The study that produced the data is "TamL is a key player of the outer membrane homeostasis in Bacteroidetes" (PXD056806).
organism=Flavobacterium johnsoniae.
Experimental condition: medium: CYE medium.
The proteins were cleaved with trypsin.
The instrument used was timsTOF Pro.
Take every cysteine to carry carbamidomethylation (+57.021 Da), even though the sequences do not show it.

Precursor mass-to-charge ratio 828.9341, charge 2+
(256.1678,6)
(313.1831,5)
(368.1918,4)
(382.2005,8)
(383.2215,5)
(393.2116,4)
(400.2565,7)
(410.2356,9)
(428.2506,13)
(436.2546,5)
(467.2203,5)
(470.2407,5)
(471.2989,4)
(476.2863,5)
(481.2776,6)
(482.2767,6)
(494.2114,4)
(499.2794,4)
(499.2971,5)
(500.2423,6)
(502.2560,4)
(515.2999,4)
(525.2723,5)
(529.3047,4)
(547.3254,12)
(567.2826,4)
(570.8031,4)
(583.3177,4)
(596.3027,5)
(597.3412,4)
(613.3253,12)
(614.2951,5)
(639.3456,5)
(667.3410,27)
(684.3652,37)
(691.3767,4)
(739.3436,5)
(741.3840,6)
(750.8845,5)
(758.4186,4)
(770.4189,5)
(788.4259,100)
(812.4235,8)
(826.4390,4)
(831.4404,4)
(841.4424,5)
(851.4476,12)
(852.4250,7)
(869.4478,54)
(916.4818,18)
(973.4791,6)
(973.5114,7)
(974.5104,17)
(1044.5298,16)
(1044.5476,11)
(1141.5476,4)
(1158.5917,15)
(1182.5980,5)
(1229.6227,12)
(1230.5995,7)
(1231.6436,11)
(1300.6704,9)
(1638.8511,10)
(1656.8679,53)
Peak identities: y4 = 476.2863 | y5 = 547.3254 | y7 = 691.3767 | y8 = 788.4259 | y9 = 916.4818 | y10 = 973.5114 | y11 = 1044.5476 | y12 = 1158.5917 | y13 = 1229.6227 | y14 = 1300.6704 | y16++ = 750.8845 | b5 = 428.2506 | b6 = 499.2794 | b7 = 613.3253 | b8 = 684.3652 | b9 = 741.3840 | b10 = 869.4478 | y5-H2O = 529.3047 | y8-H2O = 770.4189 | y12-NH3 = 1141.5476 | b5-H2O = 410.2356 | b6-H2O = 481.2776 | b7-NH3 = 596.3027 | b8-NH3 = 667.3410 | b10-H2O = 851.4476 | b10-NH3 = 852.4250 | a5 = 400.2565 | p = 1656.8679 | internal-IAA = 256.1678
Proposed peptides:
1. GVSIAANAGQPGSASTIR, 99%
Molecular formula: C68H117N23O25 | Protein match: TonB-linked outer membrane protein, SusC/RagA family (SAMN05444388_101374, A0A1M5GE35) | Position in protein: 148-165 | Neutral mass: 1655.854 Da | Order taken from the database: G1-V2, S3-I4, G12-S13, S15-R18